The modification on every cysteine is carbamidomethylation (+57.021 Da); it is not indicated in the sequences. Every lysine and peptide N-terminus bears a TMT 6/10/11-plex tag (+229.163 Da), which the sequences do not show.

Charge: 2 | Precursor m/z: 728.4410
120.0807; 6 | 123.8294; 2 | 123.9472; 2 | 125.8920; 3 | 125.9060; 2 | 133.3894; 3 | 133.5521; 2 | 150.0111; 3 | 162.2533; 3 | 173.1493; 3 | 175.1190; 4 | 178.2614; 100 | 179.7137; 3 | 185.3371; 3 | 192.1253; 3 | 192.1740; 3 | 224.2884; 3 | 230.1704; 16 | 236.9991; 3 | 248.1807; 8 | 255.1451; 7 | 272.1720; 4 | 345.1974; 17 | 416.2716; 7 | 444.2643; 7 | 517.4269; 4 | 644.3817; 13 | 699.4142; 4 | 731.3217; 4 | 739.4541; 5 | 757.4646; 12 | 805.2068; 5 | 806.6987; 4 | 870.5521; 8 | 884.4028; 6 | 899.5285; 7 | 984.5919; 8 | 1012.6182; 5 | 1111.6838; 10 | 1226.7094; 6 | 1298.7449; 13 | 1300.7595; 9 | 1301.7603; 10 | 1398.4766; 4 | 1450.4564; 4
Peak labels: 175.1190 [y1 +R], 272.1720 [y2 +P], 699.4142 [y6], 899.5285 [y8 +SL], 1012.6182 [y9 +L], 1111.6838 [y10 +V], 345.1974 [b1 +D], 444.2643 [b2 +V], 644.3817 [b4 +LS], 757.4646 [b5 +L], 870.5521 [b6 +L], 984.5919 [b7 +N], 255.1451 [y2-NH3], 739.4541 [b5-H2O], 416.2716 [a2], 230.1704 [tag ion]
Likeliest peptide: DVLSLLNLSPR (0.99)
Modifications: only the fixed ones
Chemical formula: C62[13C]4H115N16[15N]O19
Mass error: +1.0 ppm
Order taken from the database: L8-S9

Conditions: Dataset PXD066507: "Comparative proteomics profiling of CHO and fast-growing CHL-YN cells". The sample was obtained from Cricetulus griseus. Conditions of this sample: tmt channels: CHO-K1-IgG cells, CHL-YN-IgG cells, lung tissue (triplicates); fraction: 23. Protein cleavage by trypsin. The measurements used Orbitrap Fusion Lumos as the mass spectrometer and HCD for fragmentation.